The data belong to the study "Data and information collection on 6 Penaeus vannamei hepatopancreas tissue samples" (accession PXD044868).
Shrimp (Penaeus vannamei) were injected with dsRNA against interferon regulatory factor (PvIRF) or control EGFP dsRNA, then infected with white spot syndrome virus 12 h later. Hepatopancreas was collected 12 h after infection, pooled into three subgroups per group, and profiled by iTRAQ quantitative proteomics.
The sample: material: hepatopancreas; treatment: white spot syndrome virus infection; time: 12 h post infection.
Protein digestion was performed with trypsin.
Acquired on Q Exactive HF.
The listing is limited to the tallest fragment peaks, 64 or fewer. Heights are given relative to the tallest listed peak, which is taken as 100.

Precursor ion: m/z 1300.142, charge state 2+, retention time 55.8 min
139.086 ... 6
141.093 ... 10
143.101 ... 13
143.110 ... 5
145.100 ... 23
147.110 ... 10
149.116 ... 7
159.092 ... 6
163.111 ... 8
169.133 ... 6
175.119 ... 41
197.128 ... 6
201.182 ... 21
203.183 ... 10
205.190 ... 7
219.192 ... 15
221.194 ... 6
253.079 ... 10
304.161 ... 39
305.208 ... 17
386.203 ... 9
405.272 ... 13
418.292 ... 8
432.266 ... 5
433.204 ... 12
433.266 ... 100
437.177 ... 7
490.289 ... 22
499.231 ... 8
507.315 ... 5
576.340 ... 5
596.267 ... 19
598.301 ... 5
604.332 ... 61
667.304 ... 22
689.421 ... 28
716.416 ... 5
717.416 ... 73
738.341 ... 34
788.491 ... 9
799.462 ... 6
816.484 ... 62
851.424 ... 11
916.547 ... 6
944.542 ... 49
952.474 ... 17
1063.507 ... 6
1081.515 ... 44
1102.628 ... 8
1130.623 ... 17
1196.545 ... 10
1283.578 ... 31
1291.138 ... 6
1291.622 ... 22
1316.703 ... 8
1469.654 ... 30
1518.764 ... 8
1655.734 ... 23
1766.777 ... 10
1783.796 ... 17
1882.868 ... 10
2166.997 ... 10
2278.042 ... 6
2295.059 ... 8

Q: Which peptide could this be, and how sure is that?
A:
1. [iTRAQ8plex]-QGNLVQWWSDETIAAYEER 99%

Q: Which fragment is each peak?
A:
| m/z | ion |
|---|---|
| 159.092 | imm. W |
| 175.119 | y1 |
| 304.161 | y2 |
| 405.272 | a1 |
| 433.204 | y3 |
| 433.266 | b1 |
| 490.289 | b2 |
| 576.340 | a3 |
| 596.267 | y4 |
| 604.332 | b3 |
| 667.304 | y5 |
| 689.421 | a4 |
| 717.416 | b4 |
| 738.341 | y6 |
| 788.491 | a5 |
| 799.462 | b5-NH3 |
| 816.484 | b5 |
| 851.424 | y7 |
| 916.547 | a6 |
| 944.542 | b6 |
| 952.474 | y8 |
| 1063.507 | y9-H2O |
| 1081.515 | y9 |
| 1102.628 | a7 |
| 1130.623 | b7 |
| 1196.545 | y10 |
| 1283.578 | y11 |
| 1291.138 | precursor-H2O++ |
| 1291.622 | precursor-NH3++ |
| 1316.703 | b8 |
| 1469.654 | y12 |
| 1518.764 | b10 |
| 1655.734 | y13 |
| 1766.777 | y14-NH3 |
| 1783.796 | y14 |
| 1882.868 | y15 |
| 2166.997 | y18 |

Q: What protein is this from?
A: Putative neprilysin-11-like (C7M84_011761, A0A3R7SPS7), residues 379 to 397.

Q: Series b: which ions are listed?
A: b1, b2, b3, b4, b5, b6, b7, b8 and b10.

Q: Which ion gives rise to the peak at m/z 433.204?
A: m/z 433.204 is identified as y3, representing the last 3 residues (EER), charge 1+.